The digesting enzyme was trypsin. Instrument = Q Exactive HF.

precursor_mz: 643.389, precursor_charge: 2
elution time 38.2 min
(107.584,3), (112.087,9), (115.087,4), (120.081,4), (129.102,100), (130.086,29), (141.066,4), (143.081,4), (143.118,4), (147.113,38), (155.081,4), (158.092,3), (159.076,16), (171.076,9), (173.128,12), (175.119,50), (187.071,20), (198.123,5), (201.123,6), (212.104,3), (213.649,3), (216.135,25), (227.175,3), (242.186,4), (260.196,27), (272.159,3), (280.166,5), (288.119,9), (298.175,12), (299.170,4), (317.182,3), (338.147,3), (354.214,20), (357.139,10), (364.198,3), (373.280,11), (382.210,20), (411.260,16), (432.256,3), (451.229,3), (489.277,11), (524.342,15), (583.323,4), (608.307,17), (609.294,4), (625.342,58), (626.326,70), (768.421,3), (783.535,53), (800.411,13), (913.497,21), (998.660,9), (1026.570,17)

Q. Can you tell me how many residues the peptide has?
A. Residue count: 12.

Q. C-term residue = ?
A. Lysine [K].

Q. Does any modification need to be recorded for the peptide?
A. The answer is no.

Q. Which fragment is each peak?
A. 129.102 is y1-H2O, 130.086 is y1-NH3, 147.113 is y1, 159.076 is a2, 187.071 is b2, 242.186 is y2-H2O, 260.196 is y2, 280.166 is internal-PSL-H2O, 288.119 is b3, 298.175 is internal-PSL, 299.170 is internal-TSK-H2O, 317.182 is internal-TSK, 357.139 is b4-H2O, 373.280 is y3, 411.260 is internal-PSLI, 524.342 is internal-PSLII, 783.535 is y7, 800.411 is b8, 913.497 is b9, 998.660 is y9

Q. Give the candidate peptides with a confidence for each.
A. GETSKPSLIILK
ID confidence: high

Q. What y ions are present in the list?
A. y1, y2, y3, y7 and y9.

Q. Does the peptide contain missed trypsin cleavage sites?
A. Missed sites: 0.

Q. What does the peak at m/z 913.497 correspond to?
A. m/z 913.497 is labelled b9, which refers to the first 9 residues (GETSKPSLI), charge 1+.